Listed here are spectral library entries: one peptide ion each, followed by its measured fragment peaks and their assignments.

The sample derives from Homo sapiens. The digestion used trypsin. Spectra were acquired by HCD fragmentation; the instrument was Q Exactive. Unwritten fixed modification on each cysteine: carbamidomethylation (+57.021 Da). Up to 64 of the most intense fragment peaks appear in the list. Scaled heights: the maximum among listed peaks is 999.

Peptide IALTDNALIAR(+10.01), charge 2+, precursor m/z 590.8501
1067.609 = 237 y10 | 996.569 = 443 b10 | 897.477 = 61 | 883.484 = 651 y8 |
882.487 = 57 | 866.464 = 41 y8-NH3 | 845.433 = 79 | 812.387 = 178 |
782.438 = 384 y7 | 777.418 = 114 | 774.397 = 150 | 713.400 = 45 |
712.889 = 48 | 672.370 = 100 | 667.412 = 383 y6 | 645.356 = 97 |
596.315 = 48 | 553.369 = 96 y5 | 532.273 = 92 | 515.263 = 41 |
482.333 = 159 y4 | 403.230 = 48 | 402.158 = 52 int(TDNA) | 369.248 = 121 y3 |
299.170 = 50 int(NAL) | 298.213 = 52 b3 | 288.202 = 849 | 286.174 = 42 int(ALT) |
282.180 = 53 | 271.177 = 73 | 256.163 = 115 y2 | 253.191 = 42 |
226.118 = 52 | 217.081 = 259 int(TD) | 215.139 = 141 int(LT) | 212.103 = 56 |
201.123 = 61 | 197.128 = 96 int(LT-H2O) | 189.087 = 377 int(TD-CO) | 187.144 = 101 int(LT-CO) |
185.128 = 999 b2 | 183.113 = 43 | 175.119 = 266 | 173.092 = 50 |
171.076 = 128 | 169.134 = 53 | 158.092 = 45 | 157.133 = 566 a2 |
155.127 = 60 | 155.081 = 52 | 154.050 = 108 | 145.097 = 46 |
137.116 = 113 | 136.076 = 216 | 131.118 = 44 | 129.102 = 73 |
127.087 = 156 | 126.055 = 146 | 120.081 = 263 | 115.087 = 48 |
110.072 = 101 | 104.053 = 58 | 102.055 = 129 | 101.071 = 60
P(correct): 99%

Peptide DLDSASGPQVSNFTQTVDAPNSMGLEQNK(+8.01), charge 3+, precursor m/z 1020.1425
1410.678 = 125 y13 | 1311.601 = 664 y12 | 1196.566 = 343 y11 | 1125.548 = 999 y10 |
1108.519 = 129 y10-NH3 | 970.446 = 130 b10 | 936.107 = 433 | 914.442 = 360 y8 |
902.536 = 193 | 827.409 = 121 y7 | 714.386 = 453 | 696.378 = 586 y6 |
589.245 = 145 b6 | 563.276 = 327 y10^2 | 526.267 = 199 y4 | 484.203 = 134 b5-H2O |
471.256 = 169 | 453.249 = 139 | 413.168 = 145 b4-H2O | 372.186 = 109 |
361.137 = 112 int(DSAS) | 344.144 = 199 b3 | 339.203 = 150 | 313.149 = 155 int(ASGP) |
299.134 = 145 int(PNS) | 288.201 = 120 | 285.156 = 104 | 274.104 = 105 int(DSA) |
269.169 = 185 y2 | 256.090 = 173 int(DSA-H2O) | 230.113 = 196 int(TQ) | 229.118 = 318 b2 |
227.103 = 102 | 226.118 = 366 int(PQ) | 212.148 = 116 | 212.103 = 457 int(PN) |
203.065 = 102 int(DS) | 201.123 = 887 a2 | 173.129 = 97 | 159.075 = 110 int(SA) |
155.127 = 103 y1 | 137.116 = 498 y1-H2O | 120.081 = 310 Imm-F | 110.071 = 194 |
102.055 = 118 Imm-E | 101.071 = 199 Imm-Q
P(correct): 99%